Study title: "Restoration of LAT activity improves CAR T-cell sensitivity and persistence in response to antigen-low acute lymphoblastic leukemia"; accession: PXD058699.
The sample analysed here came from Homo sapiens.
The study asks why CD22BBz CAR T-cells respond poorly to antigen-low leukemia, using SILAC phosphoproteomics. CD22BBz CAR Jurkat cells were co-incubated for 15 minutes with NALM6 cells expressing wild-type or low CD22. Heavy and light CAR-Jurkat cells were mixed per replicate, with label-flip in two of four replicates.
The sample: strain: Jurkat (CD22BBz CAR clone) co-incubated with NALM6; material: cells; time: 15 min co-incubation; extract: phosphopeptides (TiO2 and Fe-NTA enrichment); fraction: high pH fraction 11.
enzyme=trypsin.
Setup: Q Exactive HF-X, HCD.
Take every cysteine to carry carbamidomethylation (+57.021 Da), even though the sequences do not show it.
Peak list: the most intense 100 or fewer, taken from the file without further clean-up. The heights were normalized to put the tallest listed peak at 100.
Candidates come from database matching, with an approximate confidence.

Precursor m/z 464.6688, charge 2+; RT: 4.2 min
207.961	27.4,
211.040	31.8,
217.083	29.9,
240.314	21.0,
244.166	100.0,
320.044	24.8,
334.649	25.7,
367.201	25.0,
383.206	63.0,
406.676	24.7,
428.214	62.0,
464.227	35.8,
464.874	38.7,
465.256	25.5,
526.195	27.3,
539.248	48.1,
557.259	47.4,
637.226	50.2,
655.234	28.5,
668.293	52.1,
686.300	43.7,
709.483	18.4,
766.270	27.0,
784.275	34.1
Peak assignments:
| m/z | ion |
|---|---|
| 244.17 | y(2) |
| 526.20 | y(4) |
| 655.23 | y(5) |
| 784.28 | y(6) |
| 428.21 | y(4)-H3PO4 |
| 557.26 | y(5)-H3PO4 |
| 637.23 | y(5)-H2O |
| 686.30 | y(6)-H3PO4 |
| 766.27 | y(6)-H2O |
| 217.08 | int. SE |
Proposed sequence: GSEEDS(ph)PK
Reliability: firm
PTMs: phosphorylation on S6 | Monoisotopic mass: 927.3223 Da | Precursor mass error: +0.8 ppm | Explained intensity: 49% | Bond coverage: 4 of 7 | Taxon: Homo sapiens | Precursor neutral mass: 927.323 Da